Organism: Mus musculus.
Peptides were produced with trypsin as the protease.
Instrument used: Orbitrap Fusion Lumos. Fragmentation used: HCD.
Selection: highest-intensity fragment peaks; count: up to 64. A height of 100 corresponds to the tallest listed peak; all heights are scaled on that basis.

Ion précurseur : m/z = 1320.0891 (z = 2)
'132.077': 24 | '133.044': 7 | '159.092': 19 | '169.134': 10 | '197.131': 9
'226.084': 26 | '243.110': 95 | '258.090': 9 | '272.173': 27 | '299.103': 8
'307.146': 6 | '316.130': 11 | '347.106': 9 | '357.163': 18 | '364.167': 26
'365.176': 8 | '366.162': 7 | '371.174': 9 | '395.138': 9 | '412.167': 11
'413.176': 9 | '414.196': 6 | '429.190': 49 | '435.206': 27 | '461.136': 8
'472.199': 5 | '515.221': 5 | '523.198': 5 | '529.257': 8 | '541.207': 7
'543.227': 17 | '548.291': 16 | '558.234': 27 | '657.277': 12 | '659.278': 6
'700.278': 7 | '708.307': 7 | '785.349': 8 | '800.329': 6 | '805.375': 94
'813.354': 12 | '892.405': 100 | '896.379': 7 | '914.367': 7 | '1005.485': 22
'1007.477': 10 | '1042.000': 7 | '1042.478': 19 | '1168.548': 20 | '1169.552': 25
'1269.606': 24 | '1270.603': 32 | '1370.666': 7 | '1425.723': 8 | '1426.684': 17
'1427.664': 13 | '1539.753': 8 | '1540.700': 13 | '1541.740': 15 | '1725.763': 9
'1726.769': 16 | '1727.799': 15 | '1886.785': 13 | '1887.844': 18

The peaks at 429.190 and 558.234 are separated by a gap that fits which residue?
Measured gap 129.044 versus residue mass 129.043: a match to glutamate (E).

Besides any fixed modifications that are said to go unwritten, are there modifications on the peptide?
Yes. Modification list: carbamidomethylation on C7, carbamidomethylation on C18 and carbamidomethylation on C22.

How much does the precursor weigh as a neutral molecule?
Using (m/z − 1.00728) × 2, the mass is 2638.164 Da.

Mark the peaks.
y2 +C[Carbamidomethyl]K 307.146
y3 +G 364.167
y4 +A 435.206
y5 +L 548.291
y7 +PC[Carbamidomethyl] 805.375
y8 +S 892.405
y9 +I 1005.485
y10 +Y 1168.548
y11 +T 1269.606
y14 +NGV 1539.753
b2 +NQ 243.110
b3 +W 429.190
b4 +E 558.234
b2-NH3 226.084
b3-NH3 412.167
b4-NH3 541.207
b7-H2O 896.379
internal PV-CO 169.134
internal PV 197.131
internal PC[Carbamidomethyl] 258.090
internal WE 316.130
internal C[Carbamidomethyl]GE 347.106
internal PVC[Carbamidomethyl] 357.163
internal PC[Carbamidomethyl]L 371.174
internal PVC[Carbamidomethyl]GE 543.227
immonium C(cam) 133.044
immonium W 159.092
y10 isotope 1169.552
y11 isotope 1270.603

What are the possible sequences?
NQWEPVC[Carbamidomethyl]GENGVTYISPC[Carbamidomethyl]LAGC[Carbamidomethyl]K
Estimated confidence: very high, 99%
Alternatives: none close

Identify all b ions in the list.
b2, b3 and b4.

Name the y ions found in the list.
y2, y3, y4, y5, y7, y8, y9, y10, y11 and y14.

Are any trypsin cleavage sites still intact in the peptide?
Count: 0.